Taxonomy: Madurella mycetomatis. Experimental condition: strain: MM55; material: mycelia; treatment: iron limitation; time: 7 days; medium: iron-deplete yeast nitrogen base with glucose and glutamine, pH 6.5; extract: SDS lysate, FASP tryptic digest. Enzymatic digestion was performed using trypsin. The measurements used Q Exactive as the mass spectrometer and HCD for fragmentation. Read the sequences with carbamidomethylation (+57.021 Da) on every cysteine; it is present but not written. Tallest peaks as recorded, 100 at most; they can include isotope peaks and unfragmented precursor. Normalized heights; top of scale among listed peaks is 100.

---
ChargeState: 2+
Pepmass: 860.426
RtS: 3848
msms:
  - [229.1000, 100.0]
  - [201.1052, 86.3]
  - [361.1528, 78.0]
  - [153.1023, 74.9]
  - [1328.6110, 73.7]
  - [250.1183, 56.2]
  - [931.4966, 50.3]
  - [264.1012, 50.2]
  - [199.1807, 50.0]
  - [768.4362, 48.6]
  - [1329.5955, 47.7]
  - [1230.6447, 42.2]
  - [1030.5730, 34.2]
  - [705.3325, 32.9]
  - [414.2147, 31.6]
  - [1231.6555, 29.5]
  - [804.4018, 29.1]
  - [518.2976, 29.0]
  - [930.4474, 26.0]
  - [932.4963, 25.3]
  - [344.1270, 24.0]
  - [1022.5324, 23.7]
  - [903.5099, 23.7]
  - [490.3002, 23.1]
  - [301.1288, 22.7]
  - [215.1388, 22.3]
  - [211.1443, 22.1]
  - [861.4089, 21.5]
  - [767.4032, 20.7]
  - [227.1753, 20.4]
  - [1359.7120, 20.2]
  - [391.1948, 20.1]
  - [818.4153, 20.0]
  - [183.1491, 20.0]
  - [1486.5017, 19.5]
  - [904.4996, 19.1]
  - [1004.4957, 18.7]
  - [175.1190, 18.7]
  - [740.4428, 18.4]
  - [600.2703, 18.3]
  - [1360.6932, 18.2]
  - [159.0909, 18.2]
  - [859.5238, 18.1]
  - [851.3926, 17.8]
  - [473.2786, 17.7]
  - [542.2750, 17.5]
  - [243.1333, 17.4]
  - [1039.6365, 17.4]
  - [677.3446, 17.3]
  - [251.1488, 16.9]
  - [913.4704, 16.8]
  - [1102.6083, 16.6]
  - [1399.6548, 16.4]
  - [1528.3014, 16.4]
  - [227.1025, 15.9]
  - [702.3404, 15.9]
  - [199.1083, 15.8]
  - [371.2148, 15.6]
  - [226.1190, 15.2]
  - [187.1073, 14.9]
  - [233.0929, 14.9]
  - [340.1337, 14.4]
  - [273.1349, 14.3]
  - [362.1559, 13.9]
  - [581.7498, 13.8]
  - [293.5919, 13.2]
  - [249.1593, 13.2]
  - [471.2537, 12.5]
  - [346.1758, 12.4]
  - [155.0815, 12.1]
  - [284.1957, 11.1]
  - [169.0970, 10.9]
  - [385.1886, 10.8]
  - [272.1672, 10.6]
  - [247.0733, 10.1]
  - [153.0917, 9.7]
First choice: LLGAYLHYVAEEPMN - 99%
Backbone bonds with an ion: 9 of 14
Protein match: Cys-Gly metallodipeptidase dug1 (MMYC01_205221, A0A175W7S5)
Position in protein: 461-475
Organism: Madurella mycetomatis
Peak assignments:
  264.1012 y2
  361.1528 y3
  227.1753 b2
  284.1957 b3
  518.2976 b5
  768.4362 b7
  931.4966 b8
  1030.5730 b9
  1230.6447 b11
  1359.7120 b12
  247.0733 y2-NH3
  344.1270 y3-NH3
  199.1807 a2
  490.3002 a5
  740.4428 a7
  903.5099 a8
  414.2147 internal YLH
  362.1559 y3 iso1
  932.4963 b8 iso1
  1231.6555 b11 iso1